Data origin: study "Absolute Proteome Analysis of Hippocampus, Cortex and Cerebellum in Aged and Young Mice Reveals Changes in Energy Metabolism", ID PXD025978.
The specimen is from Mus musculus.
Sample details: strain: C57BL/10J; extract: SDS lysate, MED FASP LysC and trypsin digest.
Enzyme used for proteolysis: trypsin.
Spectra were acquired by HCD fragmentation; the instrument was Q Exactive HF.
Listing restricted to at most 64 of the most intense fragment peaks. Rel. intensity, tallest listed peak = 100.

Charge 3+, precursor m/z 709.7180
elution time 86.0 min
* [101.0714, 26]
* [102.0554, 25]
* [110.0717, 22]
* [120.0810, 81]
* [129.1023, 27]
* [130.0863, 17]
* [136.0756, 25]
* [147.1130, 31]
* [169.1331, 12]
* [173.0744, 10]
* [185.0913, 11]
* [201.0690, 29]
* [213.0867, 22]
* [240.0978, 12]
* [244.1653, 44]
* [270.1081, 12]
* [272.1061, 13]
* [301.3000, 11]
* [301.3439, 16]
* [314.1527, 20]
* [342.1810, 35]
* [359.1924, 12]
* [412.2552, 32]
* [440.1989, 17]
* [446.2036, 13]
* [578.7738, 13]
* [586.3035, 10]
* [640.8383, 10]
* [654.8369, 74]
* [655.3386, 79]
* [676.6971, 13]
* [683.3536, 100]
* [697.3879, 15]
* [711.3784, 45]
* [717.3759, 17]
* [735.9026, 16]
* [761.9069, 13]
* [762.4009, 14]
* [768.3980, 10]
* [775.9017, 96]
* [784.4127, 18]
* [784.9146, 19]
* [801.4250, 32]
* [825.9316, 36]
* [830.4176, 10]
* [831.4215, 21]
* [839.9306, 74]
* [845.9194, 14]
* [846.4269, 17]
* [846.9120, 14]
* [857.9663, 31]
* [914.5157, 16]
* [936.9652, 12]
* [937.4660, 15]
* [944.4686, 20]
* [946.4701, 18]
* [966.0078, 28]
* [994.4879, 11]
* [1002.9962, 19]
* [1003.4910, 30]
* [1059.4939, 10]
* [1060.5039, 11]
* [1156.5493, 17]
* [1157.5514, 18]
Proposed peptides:
* VPCILMNNTQQLRVQLEK [90%]
PTMs: none
Chemical formula: C91H159N27O27S2
Error: -0.9 ppm
Explained intensity: 17%
Cleavages seen: 7 of 17
Neutral mass: 2126.132 Da
Fragment matches: 101.0714: Q immonium, 102.0554: E immonium, 129.1023: y1-H2O, 130.0863: y1-NH3, 147.1130: y1, 169.1331: a2, 676.6971: y17+++, 735.9026: y12++, 801.4250: y13++, 857.9663: y14++, 914.5157: y15++, 966.0078: y16++